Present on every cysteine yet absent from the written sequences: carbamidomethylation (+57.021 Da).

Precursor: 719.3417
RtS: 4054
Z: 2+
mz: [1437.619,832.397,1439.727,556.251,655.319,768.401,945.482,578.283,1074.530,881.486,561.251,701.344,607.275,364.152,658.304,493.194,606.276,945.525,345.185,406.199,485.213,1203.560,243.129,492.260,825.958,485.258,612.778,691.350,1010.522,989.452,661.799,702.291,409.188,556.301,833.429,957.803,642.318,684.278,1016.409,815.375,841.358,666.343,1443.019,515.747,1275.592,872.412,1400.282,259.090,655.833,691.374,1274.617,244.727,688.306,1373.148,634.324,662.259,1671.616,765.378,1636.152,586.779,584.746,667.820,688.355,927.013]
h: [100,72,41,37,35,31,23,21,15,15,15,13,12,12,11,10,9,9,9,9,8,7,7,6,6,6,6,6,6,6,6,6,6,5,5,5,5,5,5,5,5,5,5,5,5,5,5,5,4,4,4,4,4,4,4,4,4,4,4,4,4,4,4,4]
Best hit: YAEELLYFSM[+15.9949]R, 0.99
Monoisotopic mass: 1436.6646 Da | Mass error: +3.0 ppm | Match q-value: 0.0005 | Residues whose order the peaks leave open: L6-Y7, S9-R11
Fragment assignments:
832.397	y6
556.251	y4
655.319	y5-CH4SO
768.401	y6-CH4SO
945.482	y7
578.283	a5
1074.530	y8
881.486	y7-CH4SO
701.344	b6-H2O
364.152	b3
493.194	b4
606.276	b5
345.185	y3-CH4SO
1203.560	y9
492.260	y4-CH4SO
485.258	int EELL
702.291	y5-NH3
409.188	y3
815.375	y6-NH3
1274.617	y10

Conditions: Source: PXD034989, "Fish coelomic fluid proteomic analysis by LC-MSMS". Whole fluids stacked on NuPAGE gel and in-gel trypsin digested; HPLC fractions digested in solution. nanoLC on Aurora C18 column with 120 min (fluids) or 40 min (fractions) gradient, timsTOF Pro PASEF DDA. The sample was digested using trypsin. Source instrument: timsTOF Pro.